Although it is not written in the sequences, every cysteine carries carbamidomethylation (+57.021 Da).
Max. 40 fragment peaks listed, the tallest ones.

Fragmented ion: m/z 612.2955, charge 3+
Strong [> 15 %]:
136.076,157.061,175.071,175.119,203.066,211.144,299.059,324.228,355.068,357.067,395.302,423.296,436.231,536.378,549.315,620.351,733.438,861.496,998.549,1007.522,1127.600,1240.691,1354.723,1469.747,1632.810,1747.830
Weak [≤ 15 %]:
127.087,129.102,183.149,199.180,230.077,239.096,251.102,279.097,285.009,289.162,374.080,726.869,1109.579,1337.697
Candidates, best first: {"SDYDNLEHQLALFNR": "very high, 99%"}
Modified residues: none; Elemental formula: C80H119N23O27; Calculated mass: 1833.8646 Da; Precursor error: +0.1 ppm; Intensity explained: 56%
Marked peaks: 175.119: y1; 289.162: y2; 436.231: y3; 549.315: y4; 620.351: y5; 733.438: y6; 861.496: y7; 998.549: y8; 1127.600: y9; 1240.691: y10; 1354.723: y11; 1469.747: y12; 1632.810: y13; 1747.830: y14; 203.066: b2; 1109.579: y9-H2O; 1337.697: y11-NH3; 726.869: y12-NH3++; 175.071: a2; 230.077: internal DN; 251.102: internal DY-CO; 279.097: internal DY; 136.076: imm Y

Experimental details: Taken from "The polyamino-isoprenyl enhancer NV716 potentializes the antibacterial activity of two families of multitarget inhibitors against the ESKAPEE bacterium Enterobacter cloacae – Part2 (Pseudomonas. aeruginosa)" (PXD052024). Sample species: Pseudomonas aeruginosa BWHPSA046. Protease for the digest: trypsin. Instrument: Q Exactive Plus. Peaks come from MaxQuant's processed lists, in which most multiply charged fragments are given as 1+.